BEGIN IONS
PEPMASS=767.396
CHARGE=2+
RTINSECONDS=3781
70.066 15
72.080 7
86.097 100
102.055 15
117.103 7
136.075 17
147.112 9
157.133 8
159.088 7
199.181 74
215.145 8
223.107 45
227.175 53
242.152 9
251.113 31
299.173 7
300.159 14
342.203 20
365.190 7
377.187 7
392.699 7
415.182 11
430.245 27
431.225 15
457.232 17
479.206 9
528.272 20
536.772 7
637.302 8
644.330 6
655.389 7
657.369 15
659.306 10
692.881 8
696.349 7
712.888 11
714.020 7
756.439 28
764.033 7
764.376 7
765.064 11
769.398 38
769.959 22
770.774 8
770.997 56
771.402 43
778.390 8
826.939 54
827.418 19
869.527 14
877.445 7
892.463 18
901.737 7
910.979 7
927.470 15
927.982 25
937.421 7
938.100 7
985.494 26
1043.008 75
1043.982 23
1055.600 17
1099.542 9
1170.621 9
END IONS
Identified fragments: [(70.066, "imm. P"), (72.080, "imm. V"), (86.097, "imm. L/I"), (136.075, "imm. Y"), (147.112, "y1"), (223.107, "a2"), (430.245, "y3"), (479.206, "b4"), (657.369, "y5"), (756.439, "y6"), (869.527, "y7"), (877.445, "b7"), (1055.600, "y8"), (1170.621, "y9")]
Best hit: SYLDWLVQVPWK, 0.60; alternatively SYIDWLVQVPWK, 0.30
These differ only by I and L, which have the same mass.
Measured neutral mass: 1532.777 Da

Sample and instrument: Organism of origin: Pseudomonas putida KT2440. Sample details: strain: KT2440; material: cell pellet; time: 10 hours. Digestion enzyme: trypsin. Acquired on 6550 iFunnel Q-TOF LC/MS.